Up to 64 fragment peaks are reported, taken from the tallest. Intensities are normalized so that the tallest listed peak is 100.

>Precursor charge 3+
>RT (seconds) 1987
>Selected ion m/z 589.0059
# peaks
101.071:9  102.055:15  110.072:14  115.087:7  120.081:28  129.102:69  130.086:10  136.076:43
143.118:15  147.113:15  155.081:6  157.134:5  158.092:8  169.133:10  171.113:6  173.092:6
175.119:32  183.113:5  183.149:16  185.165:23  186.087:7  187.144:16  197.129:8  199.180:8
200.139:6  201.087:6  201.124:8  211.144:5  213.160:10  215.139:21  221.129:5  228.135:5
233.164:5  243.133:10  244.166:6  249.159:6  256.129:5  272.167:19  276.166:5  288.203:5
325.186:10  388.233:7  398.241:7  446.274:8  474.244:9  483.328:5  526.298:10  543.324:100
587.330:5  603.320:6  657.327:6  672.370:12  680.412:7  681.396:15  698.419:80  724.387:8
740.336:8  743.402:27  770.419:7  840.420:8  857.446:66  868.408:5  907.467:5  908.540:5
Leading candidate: KLIGATNPLNAEPGTIR [very high, 99%]
Calculated mass: 1763.9894 Da
Backbone bonds with an ion: 10 of 16
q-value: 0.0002
Observed mass: 1763.996 Da
Residues the ladder does not order: K1-A5, T6-N7, G14-T15
Peak annotations:
imm E: 102.055
internal IG-CO: 143.118
internal PG: 155.081
y1-NH3+: 158.092
b3-H2O++: 169.133
internal IG: 171.113
internal AT: 173.092
y1+: 175.119
internal PL-CO: 183.149
internal NA: 186.087
internal TI-CO: 187.144
internal TI-H2O: 197.129
internal LN-CO: 200.139
internal AE: 201.087
internal PL: 211.144
internal TI: 215.139
internal LN: 228.135
b5-H2O++: 233.164
internal PGT: 256.129
y5++: 272.167
y2+: 288.203
internal NPL: 325.186
b8++: 398.241
y4+: 446.274
b5+: 483.328
y5-NH3+: 526.298
y5+: 543.324
y6+: 672.370
b7-H2O+: 680.412
b7-NH3+: 681.396
b7+: 698.419
y7+: 743.402
y8-NH3+: 840.420
y8+: 857.446

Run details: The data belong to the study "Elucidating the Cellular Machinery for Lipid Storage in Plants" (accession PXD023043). Sampled organism(s): Nicotiana benthamiana. Sample conditions: material: leaf GFP affinity capture eluate; extract: GFP-Trap pull-down, in-gel trypsin digest. Proteins were digested with trypsin. Acquisition was done on Q Exactive.